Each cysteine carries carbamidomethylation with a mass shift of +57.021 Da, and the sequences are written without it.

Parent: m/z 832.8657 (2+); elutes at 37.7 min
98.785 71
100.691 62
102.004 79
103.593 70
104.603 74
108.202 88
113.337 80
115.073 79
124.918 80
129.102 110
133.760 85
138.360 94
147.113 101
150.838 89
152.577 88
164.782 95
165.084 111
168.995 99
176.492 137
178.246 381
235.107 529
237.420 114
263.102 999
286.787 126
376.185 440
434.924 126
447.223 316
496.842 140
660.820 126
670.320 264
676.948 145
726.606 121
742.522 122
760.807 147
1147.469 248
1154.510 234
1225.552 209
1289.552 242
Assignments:
147.113  y1 +K
670.320  y5
1147.469  y9
1289.552  y11 +AA
263.102  b2 +DF
376.185  b3 +I
447.223  b4 +A
129.102  y1-H2O
1154.510  y10-CH4SO
1225.552  y11-CH4SO
235.107  a2
Best hit: DFIAANTM[Oxidation]DYM[Oxidation]VNK
Confidence: probable, 90%
PTMs: oxidation on M8 and oxidation on M11 | Bond coverage: 6 of 13 | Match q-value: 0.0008 | Precursor neutral mass: 1663.717 Da

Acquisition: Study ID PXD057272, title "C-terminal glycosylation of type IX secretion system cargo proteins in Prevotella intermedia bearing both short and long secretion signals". Sample source (organism): Prevotella intermedia ATCC 25611 = DSM 20706. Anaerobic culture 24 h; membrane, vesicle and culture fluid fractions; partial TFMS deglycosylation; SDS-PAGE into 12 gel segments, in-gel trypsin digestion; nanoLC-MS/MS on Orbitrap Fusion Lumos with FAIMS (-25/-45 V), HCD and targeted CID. Recorded for this sample: strain: ATCC 25611; medium: brain-heart infusion and tryptic soy broth with hemin, vitamin K and cysteine; time: 24 h growth. Digestion was done with trypsin. Acquisition details: instrument Orbitrap Fusion Lumos, fragmentation HCD.